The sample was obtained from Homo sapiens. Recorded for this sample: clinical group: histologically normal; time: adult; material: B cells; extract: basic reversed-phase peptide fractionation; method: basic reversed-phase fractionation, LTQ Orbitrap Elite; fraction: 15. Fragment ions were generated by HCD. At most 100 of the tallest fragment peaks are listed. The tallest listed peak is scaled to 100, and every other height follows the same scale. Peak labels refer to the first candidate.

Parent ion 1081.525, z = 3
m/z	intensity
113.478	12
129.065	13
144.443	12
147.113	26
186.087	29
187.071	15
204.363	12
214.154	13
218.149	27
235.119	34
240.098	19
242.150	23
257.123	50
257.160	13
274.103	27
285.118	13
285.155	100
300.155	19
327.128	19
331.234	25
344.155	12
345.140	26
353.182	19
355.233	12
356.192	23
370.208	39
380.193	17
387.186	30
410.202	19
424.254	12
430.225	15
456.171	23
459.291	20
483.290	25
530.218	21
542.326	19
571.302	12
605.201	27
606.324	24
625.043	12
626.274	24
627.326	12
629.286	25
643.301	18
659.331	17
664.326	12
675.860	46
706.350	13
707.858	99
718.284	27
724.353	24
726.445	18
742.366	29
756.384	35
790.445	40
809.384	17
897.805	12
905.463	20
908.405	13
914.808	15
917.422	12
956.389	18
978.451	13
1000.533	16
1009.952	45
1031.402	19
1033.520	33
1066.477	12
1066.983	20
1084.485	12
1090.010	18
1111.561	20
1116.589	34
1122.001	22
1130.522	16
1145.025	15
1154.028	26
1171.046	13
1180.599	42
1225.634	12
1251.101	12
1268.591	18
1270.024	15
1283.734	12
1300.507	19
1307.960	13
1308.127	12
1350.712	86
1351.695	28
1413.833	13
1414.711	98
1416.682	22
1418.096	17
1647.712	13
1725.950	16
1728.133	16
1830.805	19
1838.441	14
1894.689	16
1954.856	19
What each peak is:
147.113,y1+ +K
218.149,y2+ +A
331.234,y3+ +L
459.291,y4+ +Q
606.324,y5+ +M(+15.99)
790.445,y7+ +AL
905.463,y8+ +D
1033.520,y9+ +Q
1180.599,y10+ +F
659.331,y11++ +H
1414.711,y12+ +P
707.858,y12++
1009.952,y18++
1130.522,y20++ +QI
1251.101,y22++ +LQ
285.155,b3+ +VGQ
356.192,b4+ +A
629.286,b7+ +SGE
742.366,b8+ +L
1111.561,b11+ +LQQ
542.326,y5-CH4SO+
726.445,y7-CH4SO+
1350.712,y12-CH4SO+
675.860,y12-CH4SO++
908.405,y16-NH3++
1122.001,y20-NH3++
724.353,b8-H2O+
257.160,a3+
257.123,int(GQA)
274.103,int(SGE)
300.155,int(GEL)
344.155,int(GQAS)
345.140,int(ASGE)
355.233,int(LLQ)
370.208,int(LQQ)
387.186,int(SGEL)
483.290,int(LLQQ)
Top candidate: VGQASGELLQQIGESDTDPHFQDALM(+15.99)QLAK
Match probability: 0.99
Modified residues: oxidation on M26
Theoretical neutral mass: 3241.5561 Da
Share of listed intensity explained: 53%
Cleavages seen: 18 of 29
Organism: Homo sapiens